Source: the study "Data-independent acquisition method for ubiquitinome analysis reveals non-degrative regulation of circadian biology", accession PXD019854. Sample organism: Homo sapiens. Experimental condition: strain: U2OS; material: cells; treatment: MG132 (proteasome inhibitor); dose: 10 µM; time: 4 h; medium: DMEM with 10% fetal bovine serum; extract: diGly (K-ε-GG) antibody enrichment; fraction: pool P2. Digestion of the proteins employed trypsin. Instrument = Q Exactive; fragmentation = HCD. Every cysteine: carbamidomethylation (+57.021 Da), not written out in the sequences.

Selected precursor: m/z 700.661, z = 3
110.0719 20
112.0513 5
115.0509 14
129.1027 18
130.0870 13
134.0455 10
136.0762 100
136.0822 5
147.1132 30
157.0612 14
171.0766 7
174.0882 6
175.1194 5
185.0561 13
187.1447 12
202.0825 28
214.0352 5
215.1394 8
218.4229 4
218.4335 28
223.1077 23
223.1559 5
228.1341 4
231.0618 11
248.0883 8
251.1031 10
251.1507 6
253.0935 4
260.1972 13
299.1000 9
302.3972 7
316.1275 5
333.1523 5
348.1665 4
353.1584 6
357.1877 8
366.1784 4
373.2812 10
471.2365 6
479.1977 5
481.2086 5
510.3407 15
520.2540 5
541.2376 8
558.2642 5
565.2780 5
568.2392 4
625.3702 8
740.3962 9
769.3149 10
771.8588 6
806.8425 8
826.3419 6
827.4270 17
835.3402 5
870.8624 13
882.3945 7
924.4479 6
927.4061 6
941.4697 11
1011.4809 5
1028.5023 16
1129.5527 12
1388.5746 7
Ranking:
1. SNNK[+114.0429]YSYTSNSDDHLLK 0.99
Mods: a diglycine remnant of ubiquitin on K4
From protein: BTB/POZ domain-containing adapter for CUL3-mediated RhoA degradation protein 2 (TNFAIP1, Q13829)
Protein's organism: Homo sapiens
Assignments: 110.0719 is imm H; 129.1027 is y(1)-H2O; 130.0870 is y(1)-NH3; 136.0762 is imm Y; 147.1132 is y(1); 174.0882 is a(2); 185.0561 is b(2)-NH3; 187.1447 is y(3)++; 202.0825 is b(2); 223.1077 is internal-YS-CO; 223.1559 is internal-HL-CO; 231.0618 is internal-DD; 251.1031 is internal-YS; 251.1507 is internal-HL; 253.0935 is internal-DH; 260.1972 is y(2); 299.1000 is b(3)-NH3; 316.1275 is b(3); 357.1877 is internal-NK[+114.0429]; 366.1784 is internal-DHL; 373.2812 is y(3); 471.2365 is y(8)++; 481.2086 is internal-DDHL; 510.3407 is y(4); 520.2540 is internal-NK[+114.0429]Y; 541.2376 is b(4)-NH3; 558.2642 is b(4); 565.2780 is y(10)++; 625.3702 is y(5); 740.3962 is y(6); 771.8588 is y(13)++; 827.4270 is y(7); 924.4479 is y(8)-NH3; 941.4697 is y(8); 1011.4809 is y(9)-NH3; 1028.5023 is y(9); 1129.5527 is y(10)